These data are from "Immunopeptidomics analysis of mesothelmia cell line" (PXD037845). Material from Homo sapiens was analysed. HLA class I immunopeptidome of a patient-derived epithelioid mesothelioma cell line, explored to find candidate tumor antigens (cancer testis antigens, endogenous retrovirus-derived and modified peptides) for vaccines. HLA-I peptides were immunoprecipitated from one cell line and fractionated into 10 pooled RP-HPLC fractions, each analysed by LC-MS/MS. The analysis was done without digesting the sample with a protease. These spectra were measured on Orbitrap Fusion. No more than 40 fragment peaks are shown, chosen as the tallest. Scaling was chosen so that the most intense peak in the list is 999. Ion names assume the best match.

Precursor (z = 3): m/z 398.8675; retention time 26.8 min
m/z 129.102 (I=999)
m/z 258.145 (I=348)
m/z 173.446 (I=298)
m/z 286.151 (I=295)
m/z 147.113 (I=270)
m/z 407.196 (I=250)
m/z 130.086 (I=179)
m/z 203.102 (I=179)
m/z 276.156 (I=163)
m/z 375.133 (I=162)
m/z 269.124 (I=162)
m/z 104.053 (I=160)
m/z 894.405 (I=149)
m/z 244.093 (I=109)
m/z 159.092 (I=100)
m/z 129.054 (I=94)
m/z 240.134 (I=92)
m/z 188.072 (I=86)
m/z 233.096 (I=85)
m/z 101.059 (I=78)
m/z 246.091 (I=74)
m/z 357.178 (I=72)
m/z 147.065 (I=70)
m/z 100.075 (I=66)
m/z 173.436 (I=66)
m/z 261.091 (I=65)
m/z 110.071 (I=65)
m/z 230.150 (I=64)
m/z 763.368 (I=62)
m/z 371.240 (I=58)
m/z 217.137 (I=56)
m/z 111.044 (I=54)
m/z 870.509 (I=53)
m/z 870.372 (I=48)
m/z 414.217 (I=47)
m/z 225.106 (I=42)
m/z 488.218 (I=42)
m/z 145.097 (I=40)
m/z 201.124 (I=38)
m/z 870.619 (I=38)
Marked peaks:
147.11 y1 +K
276.16 y2 +E
407.20 y3 +M
763.37 y6 +NEL
894.41 y7 +M
129.10 y1-H2O
130.09 y1-NH3
258.15 y2-H2O
414.22 b4-H2O
145.10 a2
357.18 internal NEL
375.13 internal MNE
488.22 internal MNEL
104.05 immonium M
Assignment: ATKMNELMEK 0.99
Mods: none; Bonds covered: 5 of 9; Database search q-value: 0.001; From protein: HAUS augmin-like complex subunit 7 (HAUS7, Q99871); Species: Homo sapiens; Measured neutral mass: 1193.581 Da; Order not shown by the fragments: A1-K3, N5-L7